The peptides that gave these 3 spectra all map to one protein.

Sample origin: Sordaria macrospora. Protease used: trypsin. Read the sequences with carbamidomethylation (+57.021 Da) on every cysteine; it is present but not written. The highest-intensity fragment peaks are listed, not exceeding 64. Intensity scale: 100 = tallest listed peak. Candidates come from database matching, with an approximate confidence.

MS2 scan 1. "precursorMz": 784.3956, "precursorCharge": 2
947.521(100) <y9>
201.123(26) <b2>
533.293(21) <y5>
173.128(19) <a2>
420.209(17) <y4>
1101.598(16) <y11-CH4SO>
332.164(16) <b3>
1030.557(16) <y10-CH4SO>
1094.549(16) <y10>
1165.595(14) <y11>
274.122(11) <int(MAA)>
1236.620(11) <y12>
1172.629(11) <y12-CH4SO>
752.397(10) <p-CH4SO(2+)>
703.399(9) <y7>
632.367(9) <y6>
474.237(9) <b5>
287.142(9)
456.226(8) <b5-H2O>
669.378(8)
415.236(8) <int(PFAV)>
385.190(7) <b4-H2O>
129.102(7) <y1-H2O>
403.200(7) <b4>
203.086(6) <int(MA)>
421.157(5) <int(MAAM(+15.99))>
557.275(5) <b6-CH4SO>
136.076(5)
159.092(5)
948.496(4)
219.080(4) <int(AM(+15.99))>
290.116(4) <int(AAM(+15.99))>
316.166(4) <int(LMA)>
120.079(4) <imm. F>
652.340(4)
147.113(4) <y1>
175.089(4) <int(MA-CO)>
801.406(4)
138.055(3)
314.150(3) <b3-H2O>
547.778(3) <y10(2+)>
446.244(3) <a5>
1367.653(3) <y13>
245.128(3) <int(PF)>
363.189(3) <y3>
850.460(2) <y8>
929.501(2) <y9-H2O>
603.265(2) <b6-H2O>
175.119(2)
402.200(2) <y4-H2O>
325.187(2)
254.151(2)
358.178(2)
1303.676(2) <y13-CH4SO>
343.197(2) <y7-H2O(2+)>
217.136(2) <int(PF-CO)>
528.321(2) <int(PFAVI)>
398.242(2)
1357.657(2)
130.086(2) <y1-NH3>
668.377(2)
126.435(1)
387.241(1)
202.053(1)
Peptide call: SLMAAM(+15.99)PFAVIGSEK, 99%

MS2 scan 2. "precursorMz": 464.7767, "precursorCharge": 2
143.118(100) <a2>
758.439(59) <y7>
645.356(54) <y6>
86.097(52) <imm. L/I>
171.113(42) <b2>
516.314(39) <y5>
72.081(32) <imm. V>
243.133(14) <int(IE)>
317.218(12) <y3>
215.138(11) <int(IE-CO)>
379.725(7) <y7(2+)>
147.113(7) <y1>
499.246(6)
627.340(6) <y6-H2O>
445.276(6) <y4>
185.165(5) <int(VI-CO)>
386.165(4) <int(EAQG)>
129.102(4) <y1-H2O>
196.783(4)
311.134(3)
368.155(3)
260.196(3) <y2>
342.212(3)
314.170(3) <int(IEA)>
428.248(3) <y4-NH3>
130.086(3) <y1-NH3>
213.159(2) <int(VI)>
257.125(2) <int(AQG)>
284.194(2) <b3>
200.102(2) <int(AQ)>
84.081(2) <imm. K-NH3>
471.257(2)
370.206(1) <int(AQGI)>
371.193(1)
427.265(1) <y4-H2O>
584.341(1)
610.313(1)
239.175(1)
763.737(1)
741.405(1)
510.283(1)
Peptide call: AVIEAQGIK, 99%

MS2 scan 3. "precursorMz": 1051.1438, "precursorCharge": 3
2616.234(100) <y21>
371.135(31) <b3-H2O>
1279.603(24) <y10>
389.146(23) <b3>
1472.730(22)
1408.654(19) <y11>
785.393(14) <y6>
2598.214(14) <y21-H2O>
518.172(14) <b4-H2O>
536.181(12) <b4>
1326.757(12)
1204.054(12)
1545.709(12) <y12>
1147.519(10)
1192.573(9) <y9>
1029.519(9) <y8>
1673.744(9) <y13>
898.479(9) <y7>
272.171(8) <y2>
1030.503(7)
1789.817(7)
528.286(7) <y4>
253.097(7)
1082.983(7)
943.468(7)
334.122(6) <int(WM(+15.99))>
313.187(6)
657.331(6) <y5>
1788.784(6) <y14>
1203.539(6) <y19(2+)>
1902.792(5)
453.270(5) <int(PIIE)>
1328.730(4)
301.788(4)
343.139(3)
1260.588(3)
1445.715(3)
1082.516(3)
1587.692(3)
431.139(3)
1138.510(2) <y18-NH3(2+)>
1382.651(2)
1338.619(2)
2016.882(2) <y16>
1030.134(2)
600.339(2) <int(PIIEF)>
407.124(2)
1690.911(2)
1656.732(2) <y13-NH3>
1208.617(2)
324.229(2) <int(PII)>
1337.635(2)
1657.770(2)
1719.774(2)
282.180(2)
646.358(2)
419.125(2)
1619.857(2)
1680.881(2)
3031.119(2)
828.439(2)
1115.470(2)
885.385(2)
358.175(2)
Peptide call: DSWM(+15.99)PIIEFLDDQHESYMLQEQQPR, 99%

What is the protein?
Septin-type G domain-containing protein (SMACR_02641, A0A8S9A615).

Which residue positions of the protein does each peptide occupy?
DSWMPIIEFLDDQHESYMLQEQQPR (108-132), AVIEAQGIK (196-204), SLMAAMPFAVIGSEK (223-237).

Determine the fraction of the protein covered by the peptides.
That is 49 of 385 residues, so 13%.